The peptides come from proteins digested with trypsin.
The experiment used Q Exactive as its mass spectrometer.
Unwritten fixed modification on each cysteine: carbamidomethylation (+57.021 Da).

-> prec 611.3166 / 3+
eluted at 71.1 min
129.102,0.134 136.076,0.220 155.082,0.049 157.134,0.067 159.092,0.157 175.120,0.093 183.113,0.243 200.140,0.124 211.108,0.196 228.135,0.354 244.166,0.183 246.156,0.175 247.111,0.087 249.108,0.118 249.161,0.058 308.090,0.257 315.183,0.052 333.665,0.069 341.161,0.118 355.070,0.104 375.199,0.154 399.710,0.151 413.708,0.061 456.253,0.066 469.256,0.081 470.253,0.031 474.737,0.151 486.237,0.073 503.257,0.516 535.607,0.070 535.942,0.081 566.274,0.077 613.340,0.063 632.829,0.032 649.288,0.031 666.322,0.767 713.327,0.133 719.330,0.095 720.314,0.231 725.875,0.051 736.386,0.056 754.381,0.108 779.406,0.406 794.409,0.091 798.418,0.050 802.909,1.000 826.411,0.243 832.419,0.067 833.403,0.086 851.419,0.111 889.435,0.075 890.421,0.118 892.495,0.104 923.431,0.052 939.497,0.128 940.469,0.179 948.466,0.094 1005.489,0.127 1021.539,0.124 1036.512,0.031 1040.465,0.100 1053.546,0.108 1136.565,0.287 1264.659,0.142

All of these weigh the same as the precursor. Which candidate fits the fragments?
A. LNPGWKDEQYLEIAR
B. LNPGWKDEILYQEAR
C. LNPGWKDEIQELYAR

(B)
Matched b and y ion counts: 12 for A, 18 for B and 14 for C.

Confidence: 99%
Peak identities:
136.076 → imm. Y
155.082 → PG internal
159.092 → imm. W
175.120 → y1
200.140 → a2
211.108 → b2-NH3
228.135 → b2
246.156 → y2
315.183 → WK internal
333.665 → y5 2+
341.161 → PGW internal
375.199 → y3
469.256 → PGWK internal
486.237 → y4-NH3
503.257 → y4
535.607 → y13 3+
535.942 → y13 3+ M+1
632.829 → y10 2+
649.288 → y5-NH3
666.322 → y5
713.327 → PGWKDE internal
725.875 → y11 2+
754.381 → y12 2+
779.406 → y6
802.909 → y13 2+
851.419 → y14-NH3 2+
892.495 → y7
923.431 → b8-NH3
940.469 → b8
1021.539 → y8
1036.512 → b9-NH3
1053.546 → b9
1136.565 → y9
1264.659 → y10